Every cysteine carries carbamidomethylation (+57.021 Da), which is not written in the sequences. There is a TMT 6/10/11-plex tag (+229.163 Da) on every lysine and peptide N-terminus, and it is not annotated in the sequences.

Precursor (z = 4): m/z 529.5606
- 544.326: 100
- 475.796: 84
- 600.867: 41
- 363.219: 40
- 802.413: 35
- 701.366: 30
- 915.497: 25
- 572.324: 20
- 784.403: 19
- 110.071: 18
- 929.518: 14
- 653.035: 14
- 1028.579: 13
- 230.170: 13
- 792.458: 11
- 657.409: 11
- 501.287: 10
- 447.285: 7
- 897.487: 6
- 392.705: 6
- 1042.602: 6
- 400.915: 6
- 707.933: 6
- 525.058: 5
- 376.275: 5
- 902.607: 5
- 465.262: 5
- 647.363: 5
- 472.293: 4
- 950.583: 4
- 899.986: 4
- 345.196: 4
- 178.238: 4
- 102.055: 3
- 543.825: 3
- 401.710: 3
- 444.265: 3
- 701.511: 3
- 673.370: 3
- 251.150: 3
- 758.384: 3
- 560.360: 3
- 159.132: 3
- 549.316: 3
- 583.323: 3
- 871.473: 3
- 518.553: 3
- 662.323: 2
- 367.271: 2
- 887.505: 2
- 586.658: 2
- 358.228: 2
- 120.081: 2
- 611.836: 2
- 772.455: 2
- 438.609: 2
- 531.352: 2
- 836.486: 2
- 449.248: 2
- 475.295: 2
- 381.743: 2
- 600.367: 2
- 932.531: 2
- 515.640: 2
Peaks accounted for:
376.28 → y1 +K
367.27 → y2^2+ +K
447.29 → y3^2+ +C
950.58 → y4 +G
475.80 → y4^2+
544.33 → y5^2+ +H
363.22 → y5^3+
600.87 → y6^2+ +L
400.92 → y6^3+
657.41 → y7^2+ +L
438.61 → y7^3+
707.93 → y8^2+ +T
472.29 → y8^3+
772.46 → y9^2+ +E
836.49 → y11^2+ +GA
345.20 → b1 +D
444.27 → b2 +V
501.29 → b3 +G
572.32 → b4 +A
701.37 → b5 +E
802.41 → b6 +T
915.50 → b7 +L
1028.58 → b8 +L
583.32 → b9^2+ +H
611.84 → b10^2+ +G
784.40 → b6-18
897.49 → b7-18
673.37 → a5
887.51 → a7
525.06 → prec-18^4+
251.15 → int. LH
102.06 → immonium E
110.07 → immonium H
230.17 → tag ion
Ranked matches:
#1 DVGAETLLHGCKK (high)
Modified residues: only the fixed ones | Chemical formula: C84[13C]12H162N21[15N]3O26S | Mass error: +0.3 ppm | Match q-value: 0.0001 | Species: Felis catus

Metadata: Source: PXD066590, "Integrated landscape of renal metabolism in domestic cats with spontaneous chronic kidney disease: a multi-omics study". In terms of species, the sample is from Felis catus. The sample: material: kidney medulla. Proteins were cut into peptides with trypsin. Run on Orbitrap Fusion Lumos.